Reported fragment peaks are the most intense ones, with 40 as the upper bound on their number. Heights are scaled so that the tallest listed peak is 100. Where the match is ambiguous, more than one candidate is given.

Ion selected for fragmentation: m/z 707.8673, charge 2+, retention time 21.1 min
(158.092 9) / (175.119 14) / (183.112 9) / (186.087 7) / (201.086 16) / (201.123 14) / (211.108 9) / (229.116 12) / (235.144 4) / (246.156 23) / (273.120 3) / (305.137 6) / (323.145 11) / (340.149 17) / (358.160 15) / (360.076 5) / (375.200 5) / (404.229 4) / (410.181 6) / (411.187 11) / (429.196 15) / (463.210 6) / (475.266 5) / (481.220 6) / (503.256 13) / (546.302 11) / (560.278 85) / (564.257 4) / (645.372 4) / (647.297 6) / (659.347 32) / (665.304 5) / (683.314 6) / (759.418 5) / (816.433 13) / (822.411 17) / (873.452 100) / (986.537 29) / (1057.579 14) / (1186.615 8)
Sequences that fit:
- EVEAIGGNVAAAASR - 99%
Bonds covered: 11 of 14
Precursor neutral mass: 1413.720 Da
Order taken from the database: E1-V2, A12-S14
Marked peaks: 873.452 -> y10+ | 986.537 -> y11+ | 340.149 -> b3-H2O+ | 201.086 -> EA internal | 429.196 -> b4+ | 358.160 -> b3+ | 175.119 -> y1+ | 1057.579 -> y12+ | 201.123 -> a2+ | 816.433 -> y9+ | 229.116 -> b2+ | 411.187 -> b4-H2O+ | 546.302 -> y6+ | 158.092 -> y1-NH3+ | 211.108 -> b2-H2O+ | 1186.615 -> y13+ | 759.418 -> y8+ | 475.266 -> y5+ | 404.229 -> y4+ | 645.372 -> y7+

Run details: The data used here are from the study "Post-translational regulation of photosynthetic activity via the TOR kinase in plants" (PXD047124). The sample analysed here came from Nicotiana benthamiana. Sample details: material: leaf; treatment: biotin labelling; time: 2 h; extract: streptavidin enrichment of biotinylated proteins. Digestion protease: trypsin. Acquisition details: instrument Q Exactive, fragmentation HCD.